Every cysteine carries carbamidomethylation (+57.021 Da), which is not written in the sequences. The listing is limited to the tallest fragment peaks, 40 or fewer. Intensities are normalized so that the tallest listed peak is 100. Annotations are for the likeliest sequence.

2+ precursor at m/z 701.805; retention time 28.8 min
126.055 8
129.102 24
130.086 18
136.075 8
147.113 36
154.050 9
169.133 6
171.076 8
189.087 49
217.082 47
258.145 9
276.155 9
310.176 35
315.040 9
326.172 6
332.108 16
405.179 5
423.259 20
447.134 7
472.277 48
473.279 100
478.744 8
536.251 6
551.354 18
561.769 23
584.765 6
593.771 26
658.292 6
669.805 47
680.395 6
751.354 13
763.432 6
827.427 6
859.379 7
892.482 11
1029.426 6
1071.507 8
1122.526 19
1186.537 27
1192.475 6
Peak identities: y1 +K = 147.113, y2 +Y = 310.176, y3 +L = 423.259, y4 +K = 551.354, y5 +E = 680.395, y6 +M[Oxidation] = 827.427, y7++ +E = 478.744, y8 +D = 1071.507, y8++ = 536.251, y9 +D = 1186.537, y9++ = 593.771, y10++ +E = 658.292, b2 +SE = 217.082, b3 +D = 332.108, b4 +D = 447.134, y1-H2O = 129.102, y1-NH3 = 130.086, y6-CH4SO = 763.432, y7-CH4SO = 892.482, y9-CH4SO = 1122.526, y9-CH4SO++ = 561.769, y9-H2O++ = 584.765, a2 = 189.087, precursor-CH4SO++ = 669.805, internal EK = 258.145, internal M[Oxidation]EK = 405.179, imm(Y) = 136.075
Best hit: SEDDEM[Oxidation]EKLYK (prob. 0.99)
PTMs: oxidation on M6 | Cleavages seen: 10 of 10 | Stretches of unproven order: none

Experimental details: The sample originates from Homo sapiens. MS/MS fragmentation: HCD.